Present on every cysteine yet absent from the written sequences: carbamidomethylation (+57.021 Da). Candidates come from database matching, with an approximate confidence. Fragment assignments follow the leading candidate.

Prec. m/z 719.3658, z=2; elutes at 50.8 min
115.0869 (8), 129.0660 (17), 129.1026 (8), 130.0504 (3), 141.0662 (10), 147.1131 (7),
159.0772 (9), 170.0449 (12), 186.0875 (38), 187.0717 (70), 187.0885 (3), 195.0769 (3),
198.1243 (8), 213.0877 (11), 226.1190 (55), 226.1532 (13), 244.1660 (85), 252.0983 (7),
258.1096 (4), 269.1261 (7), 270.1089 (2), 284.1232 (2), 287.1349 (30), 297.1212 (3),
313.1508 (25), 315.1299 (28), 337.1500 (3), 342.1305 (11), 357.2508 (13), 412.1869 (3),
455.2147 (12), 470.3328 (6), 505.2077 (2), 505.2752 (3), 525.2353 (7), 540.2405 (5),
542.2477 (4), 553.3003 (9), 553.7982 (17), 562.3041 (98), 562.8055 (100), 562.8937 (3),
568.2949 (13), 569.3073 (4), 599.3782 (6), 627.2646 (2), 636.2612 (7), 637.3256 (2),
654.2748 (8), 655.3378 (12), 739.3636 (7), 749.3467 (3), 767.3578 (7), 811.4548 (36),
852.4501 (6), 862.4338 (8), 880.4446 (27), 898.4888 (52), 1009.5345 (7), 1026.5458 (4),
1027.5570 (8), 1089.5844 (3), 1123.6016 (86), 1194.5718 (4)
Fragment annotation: y1 +K at 147.1131, y2 +P at 244.1660, y3 +L at 357.2508, y4 +L at 470.3328, y5 +E at 599.3782, y7 +PD at 811.4548, y8 +S at 898.4888, y9 +Q at 1026.5458, y10 +P at 1123.6016, y10++ at 562.3041, y12++ +GE at 655.3378, b2 +GA at 129.0660, b3 +G at 186.0875, b4 +E at 315.1299, b5 +P at 412.1869, b6 +Q at 540.2405, b12 at 1194.5718, y1-H2O at 129.1026, y2-H2O at 226.1532, y10-H2O++ at 553.3003, b4-H2O at 297.1212, a4 at 287.1349, GE-CO internal at 159.0772, GE internal at 187.0717, PQ-CO internal at 198.1243, PD internal at 213.0877, PQ internal at 226.1190, AGE internal at 258.1096, GEP internal at 284.1232, PQS internal at 313.1508, PDE internal at 342.1305, PDEL internal at 455.2147, PDELL internal at 568.2949, PQSPDE internal at 654.2748, b3 13C at 187.0885, y10++ 13C at 562.8055
Putative peptide: GAGEPQSPDELLPK
How sure: almost certain, 99%
Other candidates: none
Mods: none | Chemical formula: C62H100N16O23 | Precursor mass error: +1.6 ppm | Share of listed intensity explained: 83% | Protein: Mitochondrial import receptor subunit TOM22 homolog (TOMM22, Q9NS69) | Residues: 9-22 | Taxon: Homo sapiens

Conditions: Sample: Homo sapiens. Peptides were fragmented with HCD.